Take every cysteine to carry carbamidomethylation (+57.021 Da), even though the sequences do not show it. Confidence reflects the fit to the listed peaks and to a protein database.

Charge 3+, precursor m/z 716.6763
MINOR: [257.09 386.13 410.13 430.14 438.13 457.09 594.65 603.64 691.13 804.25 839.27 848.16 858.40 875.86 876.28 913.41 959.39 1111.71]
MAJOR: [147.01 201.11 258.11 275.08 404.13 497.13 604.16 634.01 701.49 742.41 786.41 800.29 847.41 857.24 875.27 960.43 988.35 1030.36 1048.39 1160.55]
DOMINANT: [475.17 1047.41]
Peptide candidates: {"LACESEGGALLSLENEAEQK": "99%"}
Modified residues: only the fixed ones; Elemental formula: C88H146N24O36S; Error: +0.9 ppm; Matched intensity: 68%; Backbone bonds with an ion: 12 of 19; Observed mass: 2147.007 Da
Ions assigned: y9 at 1047.41, y4 at 475.17, y7 at 847.41, y3 at 404.13, b9 at 875.27, y2-NH3 at 258.11, y5 at 604.16, y8 at 960.43, b10 at 988.35, b9-H2O at 857.24, y9-NH3 at 1030.36, y9 13C at 1048.39, y13^2 at 701.49, y2 at 275.08, y10 at 1160.55, y1 at 147.01, y3-H2O at 386.13, y4-H2O or b4-NH3 at 457.09, b9-H2O 13C at 858.40, y2-H2O at 257.09, b12^2 at 594.65, b8 at 804.25, b9^2 at 438.13

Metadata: Proteolysis: trypsin. Fragmentation method: HCD. MS2 resolution: low (0.5 m/z tolerance).